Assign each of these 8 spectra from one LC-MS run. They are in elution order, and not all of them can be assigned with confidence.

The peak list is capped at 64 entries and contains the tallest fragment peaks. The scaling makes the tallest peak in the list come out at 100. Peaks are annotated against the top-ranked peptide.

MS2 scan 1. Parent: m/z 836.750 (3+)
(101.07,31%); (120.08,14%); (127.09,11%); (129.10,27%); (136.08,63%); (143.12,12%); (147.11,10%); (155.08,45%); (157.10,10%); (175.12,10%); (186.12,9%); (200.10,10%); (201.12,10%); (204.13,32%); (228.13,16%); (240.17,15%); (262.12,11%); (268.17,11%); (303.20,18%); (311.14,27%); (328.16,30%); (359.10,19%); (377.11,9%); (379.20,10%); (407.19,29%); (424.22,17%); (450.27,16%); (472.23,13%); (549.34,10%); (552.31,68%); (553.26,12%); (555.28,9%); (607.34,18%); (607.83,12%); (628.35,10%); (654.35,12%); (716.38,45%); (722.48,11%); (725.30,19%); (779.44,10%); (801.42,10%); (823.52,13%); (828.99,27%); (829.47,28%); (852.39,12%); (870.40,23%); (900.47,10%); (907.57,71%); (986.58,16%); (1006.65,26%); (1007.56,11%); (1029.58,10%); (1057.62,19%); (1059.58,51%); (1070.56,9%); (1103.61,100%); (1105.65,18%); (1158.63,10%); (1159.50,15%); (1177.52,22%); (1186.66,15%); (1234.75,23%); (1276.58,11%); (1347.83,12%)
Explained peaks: 147.11: y1, 204.13: y2, 303.20: y3, 450.27: y4, 549.34: y5, 1103.61: y11, 552.31: y11^2+, 870.40: b9, 1177.52: b12, 1276.58: b13, 129.10: y1-H2O, 186.12: y2-H2O, 607.34: y12-H2O^2+, 607.83: y12-NH3^2+, 852.39: b9-H2O, 1159.50: b12-H2O, 228.13: GIG internal, 268.17: PGI internal, 407.19: PPPD internal, 555.28: PGIGTE internal, 101.07: immonium Q, 120.08: immonium F, 136.08: immonium Y
Proposed sequence: YGGPPPDSVYSGVQPGIGTEVFVGK isolated at M+1 [0.50]; else YGGPPPDSVYSGVQ(deam)PGIGTEVFVGK [0.40]
Either deamidation, or the instrument picked a heavier isotope.
Measured neutral mass: 2507.228 Da (M+1 peak)

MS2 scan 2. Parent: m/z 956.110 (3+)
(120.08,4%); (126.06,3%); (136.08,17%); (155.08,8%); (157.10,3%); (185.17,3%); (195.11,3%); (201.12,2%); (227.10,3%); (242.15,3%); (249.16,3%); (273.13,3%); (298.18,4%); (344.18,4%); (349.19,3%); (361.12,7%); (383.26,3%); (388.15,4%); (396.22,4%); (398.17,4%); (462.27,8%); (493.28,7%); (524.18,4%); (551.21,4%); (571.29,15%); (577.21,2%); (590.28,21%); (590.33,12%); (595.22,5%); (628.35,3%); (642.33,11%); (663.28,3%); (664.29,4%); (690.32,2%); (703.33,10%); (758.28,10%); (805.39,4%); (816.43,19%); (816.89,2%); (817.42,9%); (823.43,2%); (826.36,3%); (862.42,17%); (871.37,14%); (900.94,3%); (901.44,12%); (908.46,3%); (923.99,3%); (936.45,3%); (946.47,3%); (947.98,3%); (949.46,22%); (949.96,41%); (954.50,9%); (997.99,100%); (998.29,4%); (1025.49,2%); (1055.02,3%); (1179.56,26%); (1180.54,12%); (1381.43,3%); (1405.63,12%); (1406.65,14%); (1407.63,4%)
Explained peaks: 571.29: y5, 642.33: y6, 805.39: y7, 862.42: y8, 1025.49: y9, 1179.56: y11, 590.28: y11^2+, 1405.63: y13, 703.33: y13^2+, 900.94: y17^2+, 949.46: y18^2+, 997.99: y19^2+, 361.12: b4, 524.18: b5, 595.22: b6, 758.28: b7, 871.37: b8, 577.21: b6-H2O, 155.08: PG internal, 195.11: PP internal, 227.10: PE internal, 242.15: LQ internal, 349.19: PPPG internal, 396.22: PGLQ internal, 398.17: YAY internal, 462.27: PPPGL internal, 493.28: PPGLQ internal, 590.33: PPPGLQ internal, 136.08: immonium Y, 901.44: y17^2+ isotope, 949.96: y18^2+ isotope
Proposed sequence: GGMDYAYIPPPGLQPEPGYGYAPNQGR isolated at M+1 [0.80]; else GGMDYAYIPPPGLQ(deam)PEPGYGYAPNQGR [0.10]
Either deamidation, or the instrument picked a heavier isotope.
Measured neutral mass: 2865.308 Da (M+1 peak)

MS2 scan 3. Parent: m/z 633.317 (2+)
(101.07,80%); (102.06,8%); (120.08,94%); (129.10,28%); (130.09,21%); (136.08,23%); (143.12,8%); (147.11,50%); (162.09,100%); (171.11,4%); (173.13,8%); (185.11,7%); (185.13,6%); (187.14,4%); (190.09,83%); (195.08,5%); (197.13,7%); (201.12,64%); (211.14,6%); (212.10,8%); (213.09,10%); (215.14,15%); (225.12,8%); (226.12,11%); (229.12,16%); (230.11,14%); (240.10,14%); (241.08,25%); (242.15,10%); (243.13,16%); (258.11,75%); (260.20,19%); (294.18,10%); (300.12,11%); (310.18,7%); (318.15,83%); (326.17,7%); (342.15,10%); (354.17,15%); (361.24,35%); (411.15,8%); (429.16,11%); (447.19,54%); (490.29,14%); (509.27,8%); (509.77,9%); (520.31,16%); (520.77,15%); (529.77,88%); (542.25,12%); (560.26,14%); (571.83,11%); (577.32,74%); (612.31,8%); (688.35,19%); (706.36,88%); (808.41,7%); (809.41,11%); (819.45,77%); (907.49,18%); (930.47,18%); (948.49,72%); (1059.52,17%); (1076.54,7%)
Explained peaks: 147.11: y1, 260.20: y2, 361.24: y3, 490.29: y4, 577.32: y5, 706.36: y6, 819.45: y7, 948.49: y8, 1076.54: y9, 190.09: b1, 318.15: b2, 447.19: b3, 129.10: y1-H2O, 130.09: y1-NH3, 688.35: y6-H2O, 930.47: y8-H2O, 1059.52: y9-NH3, 529.77: y9-H2O^2+, 162.09: a1, 187.14: TL-CO internal, 197.13: TL-H2O internal, 215.14: TL internal, 225.12: EL-H2O internal, 230.11: QE-CO internal, 240.10: QE-H2O internal, 243.13: EL internal, 258.11: QE internal, 101.07: immonium Q, 102.06: immonium E, 120.08: immonium F
Proposed sequence: (ac)-FQELESETLK [0.99]
Modifications: acetylation on the N-terminus
Formula: C56H88N12O21
Measured neutral mass: 1264.619 Da
Residues the ladder does not order: none

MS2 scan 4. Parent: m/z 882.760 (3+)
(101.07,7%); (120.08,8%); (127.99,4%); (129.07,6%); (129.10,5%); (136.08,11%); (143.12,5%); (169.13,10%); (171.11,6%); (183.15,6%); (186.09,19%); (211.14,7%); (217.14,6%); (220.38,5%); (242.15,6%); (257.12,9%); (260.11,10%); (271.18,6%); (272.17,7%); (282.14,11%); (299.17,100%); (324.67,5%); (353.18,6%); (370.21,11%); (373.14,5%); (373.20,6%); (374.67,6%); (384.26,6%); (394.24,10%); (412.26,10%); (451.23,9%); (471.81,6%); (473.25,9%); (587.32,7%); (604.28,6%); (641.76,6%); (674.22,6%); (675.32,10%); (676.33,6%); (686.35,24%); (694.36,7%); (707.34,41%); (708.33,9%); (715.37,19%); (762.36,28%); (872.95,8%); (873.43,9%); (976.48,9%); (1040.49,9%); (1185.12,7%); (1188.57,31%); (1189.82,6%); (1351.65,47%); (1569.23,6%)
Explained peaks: 272.17: y2, 473.25: y4, 604.28: y5, 675.32: y6, 762.36: y7, 976.48: y9, 1188.57: y11, 257.12: b2, 370.21: b3, 715.37: b6, 353.18: b3-NH3, 101.07: a1, 373.20: TLSA internal, 587.32: PTFLQ internal, 120.08: immonium F
Proposed sequence: QQLPTFLQQMQN(deam)PDTLSAMSNPR [0.25]; else QQLPTFLQQ(deam)MQNPDTLSAMSNPR [0.20]; else QQLPTFLQ(deam)QMQNPDTLSAMSNPR [0.20]; else QQLPTFLQQMQ(deam)NPDTLSAMSNPR [0.15]; else something unlisted [0.20]
Too few site-determining ions to place the modification firmly.
Measured neutral mass: 2645.258 Da

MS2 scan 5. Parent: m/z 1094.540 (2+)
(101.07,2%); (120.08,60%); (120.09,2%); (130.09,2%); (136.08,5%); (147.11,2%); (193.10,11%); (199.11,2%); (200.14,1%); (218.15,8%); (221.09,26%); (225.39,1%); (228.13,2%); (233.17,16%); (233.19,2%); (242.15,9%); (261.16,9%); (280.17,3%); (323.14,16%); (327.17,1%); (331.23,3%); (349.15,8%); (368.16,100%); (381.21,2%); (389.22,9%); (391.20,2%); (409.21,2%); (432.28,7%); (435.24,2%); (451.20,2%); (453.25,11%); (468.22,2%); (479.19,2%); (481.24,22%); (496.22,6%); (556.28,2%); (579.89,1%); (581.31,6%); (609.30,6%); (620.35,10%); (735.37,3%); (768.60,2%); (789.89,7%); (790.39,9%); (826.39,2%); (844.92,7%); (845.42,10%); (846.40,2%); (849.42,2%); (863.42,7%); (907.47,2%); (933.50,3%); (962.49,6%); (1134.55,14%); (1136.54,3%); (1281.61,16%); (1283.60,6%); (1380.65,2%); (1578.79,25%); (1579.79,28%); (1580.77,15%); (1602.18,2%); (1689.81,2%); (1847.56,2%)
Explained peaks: 147.11: y1, 218.15: y2, 331.23: y3, 432.28: y4, 620.35: y6, 735.37: y7, 863.42: y8, 962.49: y9, 1134.55: y11, 1281.61: y12, 1578.79: y15, 789.89: y15^2+, 221.09: b2, 368.16: b3, 481.24: b4, 609.30: b5, 130.09: y1-NH3, 200.14: y2-H2O, 845.42: y8-H2O, 846.40: y8-NH3, 1689.81: y16-NH3, 844.92: y16-H2O^2+, 193.10: a2, 453.25: a4, 581.31: a5, 199.11: PT internal, 228.13: VQ internal, 233.17: FI-CO internal, 242.15: IQ internal, 261.16: FI internal, 327.17: QPT internal, 101.07: immonium Q, 120.08: immonium F, 136.08: immonium Y, 790.39: y15^2+ isotope, 1579.79: y15 isotope
Proposed sequence: GYFIQPTVFGDVQDGMTIAK isolated at M+1 [0.85]; else something unlisted [0.15]
Modifications: none
Formula: C100H151N23O30S
Measured neutral mass: 2187.065 Da (M+1 peak)
Residues the ladder does not order: G1-Y2, P6-V8, G10-D11, G15-M16

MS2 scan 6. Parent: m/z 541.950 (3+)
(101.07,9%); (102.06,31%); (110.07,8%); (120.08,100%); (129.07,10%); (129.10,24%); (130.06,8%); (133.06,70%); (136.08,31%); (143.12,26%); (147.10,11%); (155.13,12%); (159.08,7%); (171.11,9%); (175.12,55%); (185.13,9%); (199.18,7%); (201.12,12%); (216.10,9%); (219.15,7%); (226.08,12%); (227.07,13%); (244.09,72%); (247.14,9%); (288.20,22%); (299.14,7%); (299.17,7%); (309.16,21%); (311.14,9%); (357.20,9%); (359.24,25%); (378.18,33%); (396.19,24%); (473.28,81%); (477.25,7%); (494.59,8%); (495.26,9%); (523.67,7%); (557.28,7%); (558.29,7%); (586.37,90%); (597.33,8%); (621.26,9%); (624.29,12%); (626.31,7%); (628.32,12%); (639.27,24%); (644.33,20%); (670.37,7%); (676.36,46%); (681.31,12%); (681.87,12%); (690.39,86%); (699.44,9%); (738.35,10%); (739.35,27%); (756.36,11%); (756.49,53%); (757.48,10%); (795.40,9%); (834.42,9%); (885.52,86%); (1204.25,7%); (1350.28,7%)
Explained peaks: 175.12: y1, 288.20: y2, 359.24: y3, 473.28: y4, 586.37: y5, 699.44: y6, 885.52: y8, 690.39: y13^2+, 244.09: b2, 639.27: b6, 738.35: b7, 681.87: y13-NH3^2+, 226.08: b2-H2O, 227.07: b2-NH3, 621.26: b6-H2O, 216.10: a2, 143.12: GL-CO internal, 171.11: GL internal, 185.13: AL internal, 299.14: PNS internal, 309.16: PPN internal, 396.19: PPNS internal, 495.26: PPNSV internal, 101.07: immonium Q, 102.06: immonium E, 739.35: b7 isotope
Proposed sequence: DQPPNSVEGLLNALR isolated at M+1 [0.90]
Modifications: none
Formula: C69H115N21O24
Measured neutral mass: 1622.828 Da (M+1 peak)
Residues the ladder does not order: D1-Q2, P3-S6, E8-G9

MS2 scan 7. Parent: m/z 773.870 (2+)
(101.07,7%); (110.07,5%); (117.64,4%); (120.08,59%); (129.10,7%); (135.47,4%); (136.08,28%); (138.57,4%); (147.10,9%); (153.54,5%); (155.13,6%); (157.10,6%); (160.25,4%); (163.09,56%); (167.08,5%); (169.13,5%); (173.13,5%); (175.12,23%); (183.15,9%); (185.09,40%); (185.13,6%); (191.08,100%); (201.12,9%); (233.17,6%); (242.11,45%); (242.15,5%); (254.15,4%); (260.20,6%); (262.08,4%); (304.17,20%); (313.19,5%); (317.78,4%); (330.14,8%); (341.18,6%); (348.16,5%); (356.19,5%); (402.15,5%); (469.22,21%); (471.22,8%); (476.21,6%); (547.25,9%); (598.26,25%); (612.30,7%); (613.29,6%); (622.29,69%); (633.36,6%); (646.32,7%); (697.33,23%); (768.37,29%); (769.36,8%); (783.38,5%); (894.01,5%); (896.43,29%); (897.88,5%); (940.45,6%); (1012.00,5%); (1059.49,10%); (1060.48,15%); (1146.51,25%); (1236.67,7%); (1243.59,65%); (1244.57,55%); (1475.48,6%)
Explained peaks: 175.12: y1, 469.22: y3, 598.26: y4, 697.33: y5, 768.37: y6, 896.43: y7, 1059.49: y8, 1146.51: y9, 1243.59: y10, 622.29: y10^2+, 191.08: b1, 304.17: b2, 613.29: y10-H2O^2+, 163.09: a1, 157.10: PS-CO internal, 167.08: PS-H2O internal, 185.09: PS internal, 330.14: PSY-H2O internal, 348.16: PSY internal, 476.21: PSYQ internal, 547.25: PSYQA internal, 646.32: PSYQAV internal, 101.07: immonium Q, 120.08: immonium F, 136.08: immonium Y
Proposed sequence: (carb)-FLPSYQAVEYMR [0.99]
Modifications: carbamylation on the N-terminus
Formula: C71H103N17O20S
Measured neutral mass: 1545.725 Da
Residues the ladder does not order: Y10-M11

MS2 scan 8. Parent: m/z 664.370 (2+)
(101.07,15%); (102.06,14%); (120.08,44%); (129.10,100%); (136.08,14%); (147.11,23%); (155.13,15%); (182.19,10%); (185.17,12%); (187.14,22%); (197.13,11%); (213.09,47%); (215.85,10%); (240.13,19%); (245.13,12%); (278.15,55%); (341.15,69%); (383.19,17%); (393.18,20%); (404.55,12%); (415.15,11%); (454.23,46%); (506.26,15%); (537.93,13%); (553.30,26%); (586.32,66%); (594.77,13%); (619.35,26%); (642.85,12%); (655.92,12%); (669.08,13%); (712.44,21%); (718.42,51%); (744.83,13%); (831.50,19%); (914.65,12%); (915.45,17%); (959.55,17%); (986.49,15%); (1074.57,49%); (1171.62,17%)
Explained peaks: 147.11: y1, 278.15: y2, 393.18: y3, 506.26: y4, 619.35: y5, 718.42: y6, 831.50: y7, 959.55: y8, 1074.57: y9, 1171.62: y10, 586.32: y10^2+, 129.10: a1, 213.09: PD internal, 341.15: PDQ internal, 454.23: PDQL internal, 101.07: immonium Q
Proposed sequence: (carb)-IPDQLVILDMK [0.99]
Modifications: carbamylation on the N-terminus
Formula: C59H102N14O18S
Measured neutral mass: 1326.725 Da
Residues the ladder does not order: none

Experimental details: The sample material stems from Homo sapiens. Proteome characterization of gland-confined prostate tumours and adjacent non-malignant prostate tissue from formalin-fixed paraffin-embedded radical prostatectomy specimens. Each sample was quantified against a spiked-in Super-SILAC standard and fractionated by strong anion exchange; this part holds five samples of six fractions each. FFPE tissue protein extraction, FASP digestion, Super-SILAC heavy standard spike-in, SAX fractionation into six fractions, LC-MS/MS on Q Exactive. Recorded for this sample: material: prostate tissue, formalin-fixed paraffin-embedded; method: Super-SILAC spike-in standard, SAX fractionation, Q Exactive; extract: whole cell protein extract, FASP digest. For digestion, trypsin was used. The fragments were produced by HCD.